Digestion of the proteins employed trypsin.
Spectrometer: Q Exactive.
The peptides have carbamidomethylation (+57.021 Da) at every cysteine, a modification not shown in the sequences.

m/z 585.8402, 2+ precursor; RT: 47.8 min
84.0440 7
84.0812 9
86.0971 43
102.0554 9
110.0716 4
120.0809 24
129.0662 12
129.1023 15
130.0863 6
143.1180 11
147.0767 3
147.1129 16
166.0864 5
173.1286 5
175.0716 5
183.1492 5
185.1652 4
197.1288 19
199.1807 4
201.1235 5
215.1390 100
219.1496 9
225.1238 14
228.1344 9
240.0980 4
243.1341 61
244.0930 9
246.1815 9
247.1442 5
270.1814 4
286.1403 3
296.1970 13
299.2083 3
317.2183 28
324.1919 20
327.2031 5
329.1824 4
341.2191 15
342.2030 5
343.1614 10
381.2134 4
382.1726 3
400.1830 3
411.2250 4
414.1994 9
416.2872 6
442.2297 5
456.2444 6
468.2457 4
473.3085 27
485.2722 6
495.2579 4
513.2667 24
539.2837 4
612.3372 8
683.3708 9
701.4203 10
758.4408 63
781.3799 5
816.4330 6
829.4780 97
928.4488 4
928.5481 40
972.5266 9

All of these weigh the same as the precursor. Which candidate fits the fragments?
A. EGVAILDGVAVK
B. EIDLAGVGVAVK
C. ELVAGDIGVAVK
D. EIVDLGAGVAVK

ELVAGDIGVAVK, candidate C. Matches among the b and y ions: 7 for A, 7 for B, 11 for C and 9 for D.

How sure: very strong
Peaks accounted for: 147.11 is y1, 246.18 is y2, 317.22 is y3, 416.29 is y4, 473.31 is y5, 701.42 is y7, 758.44 is y8, 829.48 is y9, 928.55 is y10, 243.13 is b2, 342.20 is b3, 129.10 is y1-H2O, 130.09 is y1-NH3, 299.21 is y3-H2O, 225.12 is b2-H2O, 324.19 is b3-H2O, 102.06 is a1, 215.14 is a2, 129.07 is AG internal, 228.13 is VAG internal, 244.09 is AGD internal, 270.18 is IGV internal, 286.14 is GDI internal, 327.20 is GVAV internal, 341.22 is LVAG internal, 343.16 is VAGD internal, 84.04 is imm E-H2O, 84.08 is imm K-NH3, 86.10 is imm L/I